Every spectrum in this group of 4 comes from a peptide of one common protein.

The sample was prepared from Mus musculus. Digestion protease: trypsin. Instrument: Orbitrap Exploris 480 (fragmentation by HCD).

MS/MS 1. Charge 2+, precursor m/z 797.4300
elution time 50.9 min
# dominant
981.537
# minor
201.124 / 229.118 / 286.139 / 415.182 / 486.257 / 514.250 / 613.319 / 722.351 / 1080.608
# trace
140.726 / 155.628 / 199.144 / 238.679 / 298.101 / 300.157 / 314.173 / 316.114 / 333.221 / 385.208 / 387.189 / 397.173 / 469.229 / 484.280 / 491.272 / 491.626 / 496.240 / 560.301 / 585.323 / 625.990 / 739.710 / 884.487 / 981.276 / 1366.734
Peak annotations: 560.301 [y5]; 884.487 [y8]; 981.537 [y9]; 491.272 [y9++]; 1080.608 [y10]; 229.118 [b2]; 300.157 [b3]; 415.182 [b4]; 514.250 [b5]; 613.319 [b6]; 397.173 [b4-H2O]; 496.240 [b5-H2O]; 201.124 [a2]; 387.189 [a4]; 486.257 [a5]; 585.323 [a6]; 199.144 [internal VV]; 286.139 [internal ADV]; 298.101 [internal EAD-H2O]; 314.173 [internal DVV]; 316.114 [internal EAD]; 385.208 [internal ADVV]
Best match: VEADVVPPQVQGDLK
P(correct): 0.99

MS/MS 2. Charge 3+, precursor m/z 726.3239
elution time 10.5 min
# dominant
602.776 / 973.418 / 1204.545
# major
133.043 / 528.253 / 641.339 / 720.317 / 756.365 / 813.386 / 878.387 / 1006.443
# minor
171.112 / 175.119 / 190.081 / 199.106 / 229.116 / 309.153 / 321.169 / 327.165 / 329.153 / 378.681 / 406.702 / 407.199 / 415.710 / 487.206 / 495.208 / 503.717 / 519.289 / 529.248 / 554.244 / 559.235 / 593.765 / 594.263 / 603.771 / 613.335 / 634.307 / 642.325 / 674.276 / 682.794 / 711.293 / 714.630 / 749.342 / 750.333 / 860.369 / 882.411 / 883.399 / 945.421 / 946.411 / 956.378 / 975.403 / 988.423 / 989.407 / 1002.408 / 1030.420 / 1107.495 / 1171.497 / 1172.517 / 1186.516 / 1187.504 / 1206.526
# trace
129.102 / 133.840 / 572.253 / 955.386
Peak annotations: 175.119 [y1]; 519.289 [y4]; 634.307 [y5]; 749.342 [y6]; 878.387 [y7]; 1006.443 [y8]; 503.717 [y8++]; 1107.495 [y9]; 554.244 [y9++]; 1204.545 [y10]; 602.776 [y10++]; 682.794 [y11++]; 711.293 [y12++]; 329.153 [b3]; 528.253 [b6]; 641.339 [b7]; 321.169 [b7++]; 756.365 [b8]; 378.681 [b8++]; 813.386 [b9]; 407.199 [b9++]; 973.418 [b10]; 487.206 [b10++]; 1171.497 [b12]; 309.153 [y5-NH3++]; 860.369 [y7-H2O]; 988.423 [y8-H2O]; 989.407 [y8-NH3]; 495.208 [y8-NH3++]; 1186.516 [y10-H2O]; 1187.504 [y10-NH3]; 593.765 [y10-H2O++]; 594.263 [y10-NH3++]; 674.276 [y11-NH3++]; 1002.408 [y19-NH3++]; 956.378 [b10-NH3]; 945.421 [a10]; 720.317 [parent-H2O+++]; 171.112 [internal PT-CO]; 199.106 [internal PT]; 229.116 [internal LD]; 327.165 [internal PTQ]; 133.043 [immonium C(cam)]
Best match: RGDAGALDGC[Carbamidomethyl]PTQEDDTKDR
P(correct): 0.99

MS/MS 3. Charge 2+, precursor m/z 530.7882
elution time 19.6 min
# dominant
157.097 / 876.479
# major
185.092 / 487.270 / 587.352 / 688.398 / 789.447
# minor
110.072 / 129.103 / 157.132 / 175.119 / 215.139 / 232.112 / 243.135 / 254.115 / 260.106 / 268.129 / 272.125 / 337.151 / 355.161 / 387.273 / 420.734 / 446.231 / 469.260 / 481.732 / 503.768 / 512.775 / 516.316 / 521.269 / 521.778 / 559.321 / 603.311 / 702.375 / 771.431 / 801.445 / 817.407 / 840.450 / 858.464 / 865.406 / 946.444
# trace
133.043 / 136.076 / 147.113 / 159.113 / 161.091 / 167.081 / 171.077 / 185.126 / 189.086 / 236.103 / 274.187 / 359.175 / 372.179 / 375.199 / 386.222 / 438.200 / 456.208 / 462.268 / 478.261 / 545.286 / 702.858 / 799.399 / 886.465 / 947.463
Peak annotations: 175.119 [y1]; 274.187 [y2]; 387.273 [y3]; 516.316 [y4]; 587.352 [y5]; 688.398 [y6]; 789.447 [y7]; 876.479 [y8]; 487.270 [y9++]; 185.092 [b2]; 272.125 [b3]; 771.431 [y7-H2O]; 386.222 [y7-H2O++]; 858.464 [y8-H2O]; 478.261 [y9-H2O++]; 167.081 [b2-H2O]; 254.115 [b3-H2O]; 355.161 [b4-H2O]; 456.208 [b5-H2O]; 157.097 [a2]; 521.778 [parent-H2O++]; 161.091 [internal ST-CO]; 171.077 [internal ST-H2O]; 189.086 [internal ST]; 215.139 [internal EL-CO]; 243.135 [internal EL]
Best match: SPSTTAELVR
P(correct): 0.99
Probable second peptide in the scan: C[Carbamidomethyl]VVVGDGAVGK/2 at m/z 530.78, with 147.113 [y1]; 260.106 [b2]; 359.175 [b3]; 603.311 [y7]; 702.375 [y8]; 801.445 [y9]

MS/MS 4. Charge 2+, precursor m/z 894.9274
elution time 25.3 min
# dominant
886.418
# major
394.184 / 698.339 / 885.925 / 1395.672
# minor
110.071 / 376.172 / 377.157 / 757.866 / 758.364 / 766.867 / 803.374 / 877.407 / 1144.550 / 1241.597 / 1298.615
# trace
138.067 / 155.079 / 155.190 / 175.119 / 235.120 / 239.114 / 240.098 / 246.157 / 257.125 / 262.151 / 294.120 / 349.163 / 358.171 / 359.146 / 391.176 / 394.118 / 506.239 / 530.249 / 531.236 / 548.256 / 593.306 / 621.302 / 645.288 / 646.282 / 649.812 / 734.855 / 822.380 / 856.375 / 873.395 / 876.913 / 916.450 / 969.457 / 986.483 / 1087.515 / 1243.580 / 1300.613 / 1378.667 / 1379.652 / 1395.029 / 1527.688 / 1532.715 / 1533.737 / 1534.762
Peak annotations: 175.119 [y1]; 246.157 [y2]; 506.239 [y4]; 803.374 [y7]; 916.450 [y8]; 1087.515 [y10]; 1144.550 [y11]; 1241.597 [y12]; 621.302 [y12++]; 1298.615 [y13]; 649.812 [y13++]; 1395.672 [y14]; 698.339 [y14++]; 1532.715 [y15]; 766.867 [y15++]; 257.125 [b2]; 394.184 [b3]; 548.256 [b5]; 873.395 [b9]; 986.483 [b10]; 358.171 [y3-NH3]; 757.866 [y15-H2O++]; 758.364 [y15-NH3++]; 822.380 [y16-NH3++]; 239.114 [b2-H2O]; 240.098 [b2-NH3]; 376.172 [b3-H2O]; 377.157 [b3-NH3]; 530.249 [b5-H2O]; 531.236 [b5-NH3]; 856.375 [b9-NH3]; 969.457 [b10-NH3]; 885.925 [parent-H2O++]; 886.418 [parent-NH3++]; 235.120 [internal HP]; 110.071 [immonium H]
Best match: QQHPGPGGNIPAEMEAR
P(correct): 0.99

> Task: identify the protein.
AHNAK nucleoprotein 2 (Ahnak2, A0A7N9VR94).